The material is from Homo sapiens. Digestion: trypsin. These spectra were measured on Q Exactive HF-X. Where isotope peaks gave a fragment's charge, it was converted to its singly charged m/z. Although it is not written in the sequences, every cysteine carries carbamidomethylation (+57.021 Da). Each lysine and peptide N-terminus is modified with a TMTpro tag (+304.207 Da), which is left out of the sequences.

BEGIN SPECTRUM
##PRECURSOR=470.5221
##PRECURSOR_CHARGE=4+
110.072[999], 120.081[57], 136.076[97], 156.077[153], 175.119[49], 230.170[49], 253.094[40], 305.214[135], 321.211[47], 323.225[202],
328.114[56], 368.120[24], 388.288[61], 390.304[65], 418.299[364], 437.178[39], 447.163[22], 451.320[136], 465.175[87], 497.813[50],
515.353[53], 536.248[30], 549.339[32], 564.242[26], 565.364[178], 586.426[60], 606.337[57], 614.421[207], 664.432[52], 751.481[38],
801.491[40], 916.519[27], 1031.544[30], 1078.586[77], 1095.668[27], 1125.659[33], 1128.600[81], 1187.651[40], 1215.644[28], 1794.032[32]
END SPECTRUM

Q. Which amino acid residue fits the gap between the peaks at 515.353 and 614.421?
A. The residue matching the gap of 99.068 is valine (V), residue mass 99.068.

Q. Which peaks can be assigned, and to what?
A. imm(H) at 110.072, b1 at 418.299, b3 at 614.421, y2 at 565.364, y1 at 451.320, whole tag at 305.214, int HPN(deam)D at 465.175, y7 at 1128.600, b7 at 1078.586, a1 at 390.304, a3 at 586.426, int PN(deam)D at 328.114, b2 at 515.353, y3 at 664.432, int DH at 253.094, a8 at 1187.651, y4 at 801.491, b4 at 751.481, y6 at 1031.544, b8 at 1215.644, y5 at 916.519, int PN(deam)DHV at 564.242, int N(deam)DH at 368.120

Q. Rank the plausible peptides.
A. IPVHPN(deam)DHVNK
Est. probability: 0.99